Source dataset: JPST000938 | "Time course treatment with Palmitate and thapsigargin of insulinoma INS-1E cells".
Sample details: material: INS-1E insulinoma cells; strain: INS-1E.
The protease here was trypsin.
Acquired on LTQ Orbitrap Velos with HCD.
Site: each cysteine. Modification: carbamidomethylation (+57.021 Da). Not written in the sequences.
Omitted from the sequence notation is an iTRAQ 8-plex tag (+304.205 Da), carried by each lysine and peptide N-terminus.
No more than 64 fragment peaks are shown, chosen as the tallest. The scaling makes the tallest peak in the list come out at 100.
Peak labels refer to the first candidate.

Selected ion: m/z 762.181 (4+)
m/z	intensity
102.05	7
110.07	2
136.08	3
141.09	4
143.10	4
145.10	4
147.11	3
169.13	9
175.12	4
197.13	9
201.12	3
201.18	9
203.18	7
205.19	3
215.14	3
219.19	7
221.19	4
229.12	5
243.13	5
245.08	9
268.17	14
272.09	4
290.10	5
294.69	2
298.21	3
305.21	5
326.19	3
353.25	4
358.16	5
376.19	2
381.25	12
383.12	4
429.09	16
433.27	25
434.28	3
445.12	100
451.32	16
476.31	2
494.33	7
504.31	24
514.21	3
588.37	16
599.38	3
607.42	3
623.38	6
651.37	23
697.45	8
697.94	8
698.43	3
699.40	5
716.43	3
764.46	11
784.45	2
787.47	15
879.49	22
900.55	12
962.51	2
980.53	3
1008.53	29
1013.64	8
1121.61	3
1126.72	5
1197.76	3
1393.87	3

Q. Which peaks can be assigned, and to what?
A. 451.32 [y1], 588.37 [y2], 294.69 [y2++], 716.43 [y3], 787.47 [y4], 900.55 [y5], 1013.64 [y6], 1126.72 [y7], 1197.76 [y8], 599.38 [y8++], 1393.87 [y10], 697.45 [y10++], 433.27 [b1], 504.31 [b2], 651.37 [b3], 764.46 [b4], 879.49 [b5], 1008.53 [b6], 1121.61 [b7], 698.43 [y3-H2O], 699.40 [y3-NH3], 476.31 [a2], 623.38 [a3], 980.53 [a6], 169.13 [int. PV-CO], 197.13 [int. PV], 201.12 [int. LD-CO], 215.14 [int. EL-CO], 229.12 [int. LD], 243.13 [int. EL], 245.08 [int. DE], 268.17 [int. PVA], 272.09 [int. SSD-H2O], 290.10 [int. SSD], 298.21 [int. ALL], 358.16 [int. LDE], 376.19 [int. FLD], 381.25 [int. LPVA], 494.33 [int. PVALL], 607.42 [int. PVALLL], 102.05 [imm(E)], 110.07 [imm(H)], 305.21 [whole tag], 434.28 [b1 M+1], 697.94 [y10++ M+1]

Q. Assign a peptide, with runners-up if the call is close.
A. QAFLDELESSDLPVALLLAQHK (almost certain)

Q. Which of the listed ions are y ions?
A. y1, y2, y3, y4, y5, y6, y7, y8 and y10.

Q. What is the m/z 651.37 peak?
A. That's b3 at m/z 651.37, in other words the first 3 residues (QAF), charge 1+.